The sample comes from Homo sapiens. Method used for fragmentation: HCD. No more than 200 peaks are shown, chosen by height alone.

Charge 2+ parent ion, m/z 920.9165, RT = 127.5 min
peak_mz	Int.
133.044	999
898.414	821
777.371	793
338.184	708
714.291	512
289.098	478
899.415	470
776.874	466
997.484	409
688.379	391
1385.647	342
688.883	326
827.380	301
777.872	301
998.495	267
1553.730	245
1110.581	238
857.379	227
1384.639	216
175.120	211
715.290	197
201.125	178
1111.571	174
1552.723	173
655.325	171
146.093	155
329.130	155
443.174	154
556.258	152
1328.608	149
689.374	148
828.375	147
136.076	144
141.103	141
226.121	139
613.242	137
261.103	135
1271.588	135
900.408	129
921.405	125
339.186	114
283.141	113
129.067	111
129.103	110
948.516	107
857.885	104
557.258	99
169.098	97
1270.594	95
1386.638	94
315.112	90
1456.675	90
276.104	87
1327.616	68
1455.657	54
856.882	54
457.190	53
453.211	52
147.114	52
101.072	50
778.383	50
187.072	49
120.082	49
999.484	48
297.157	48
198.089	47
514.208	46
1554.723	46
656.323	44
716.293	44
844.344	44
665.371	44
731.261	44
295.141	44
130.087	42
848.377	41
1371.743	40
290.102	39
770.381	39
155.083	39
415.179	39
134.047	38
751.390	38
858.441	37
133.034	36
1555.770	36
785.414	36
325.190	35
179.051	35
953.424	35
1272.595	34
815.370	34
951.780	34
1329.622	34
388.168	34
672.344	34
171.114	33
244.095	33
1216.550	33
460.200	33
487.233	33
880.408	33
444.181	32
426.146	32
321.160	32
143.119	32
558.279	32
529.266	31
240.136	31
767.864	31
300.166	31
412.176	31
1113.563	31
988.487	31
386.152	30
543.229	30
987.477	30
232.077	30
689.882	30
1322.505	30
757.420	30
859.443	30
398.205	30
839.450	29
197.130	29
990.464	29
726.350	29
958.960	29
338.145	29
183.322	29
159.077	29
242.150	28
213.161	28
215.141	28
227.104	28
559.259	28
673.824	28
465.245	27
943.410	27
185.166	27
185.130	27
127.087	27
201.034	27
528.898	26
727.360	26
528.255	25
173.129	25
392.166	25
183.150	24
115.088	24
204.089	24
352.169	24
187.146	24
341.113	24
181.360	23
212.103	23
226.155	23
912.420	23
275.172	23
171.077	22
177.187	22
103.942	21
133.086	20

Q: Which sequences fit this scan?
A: {"GAC[Carbamidomethyl]PAGGC[Carbamidomethyl]LVALTC[Carbamidomethyl]DYR": "99%"}

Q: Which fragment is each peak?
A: 101.072 -> a2 | 129.067 -> b2 | 133.044 -> imm(C(cam)) | 134.047 -> imm(C(cam)) isotope | 136.076 -> imm(Y) | 141.103 -> int(PA-CO) | 143.119 -> int(VA-CO) | 169.098 -> int(PA) | 171.114 -> int(VA) | 175.120 -> y1 | 185.130 -> int(AL) | 185.166 -> int(LV-CO) | 187.146 -> int(LT-CO) | 197.130 -> int(LT-H2O) | 213.161 -> int(LV) | 215.141 -> int(LT) | 226.121 -> int(PAG) | 232.077 -> int(AC[Carbamidomethyl]) | 261.103 -> a3 | 283.141 -> int(PAGG) | 289.098 -> b3 | 290.102 -> b3 isotope | 321.160 -> y2-NH3 | 329.130 -> int(AC[Carbamidomethyl]P) | 338.184 -> y2 | 339.186 -> y2 isotope | 386.152 -> b4 | 388.168 -> int(GGC[Carbamidomethyl]L) | 443.174 -> int(PAGGC[Carbamidomethyl]) | 444.181 -> int(PAGGC[Carbamidomethyl]) isotope | 453.211 -> y3 | 457.190 -> b5 | 514.208 -> b6 | 556.258 -> int(PAGGC[Carbamidomethyl]L) | 557.258 -> int(PAGGC[Carbamidomethyl]L) isotope | 613.242 -> y4 | 714.291 -> y5 | 715.290 -> y5 isotope | 716.293 -> y5 2nd isotope | 731.261 -> b8 | 767.864 -> y14-H2O^2 | 776.874 -> y14^2 | 777.371 -> y14^2 isotope | 777.872 -> y14^2 2nd isotope | 827.380 -> y6 | 844.344 -> b9 | 848.377 -> y15-NH3^2 | 856.882 -> y15^2 | 880.408 -> y7-H2O | 898.414 -> y7 | 899.415 -> y7 isotope | 943.410 -> b10 | 997.484 -> y8 | 998.495 -> y8 isotope | 1110.581 -> y9 | 1270.594 -> y10 | 1271.588 -> y10 isotope | 1272.595 -> y10 2nd isotope | 1327.616 -> y11 | 1384.639 -> y12 | 1385.647 -> y12 isotope | 1386.638 -> y12 2nd isotope | 1455.657 -> y13 | 1552.723 -> y14 | 1553.730 -> y14 isotope | 1554.723 -> y14 2nd isotope

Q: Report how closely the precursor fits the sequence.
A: Theoretical m/z = 920.9106, thus error = +6.4 ppm.

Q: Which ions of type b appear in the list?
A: b2, b3, b4, b5, b6, b8, b9 and b10.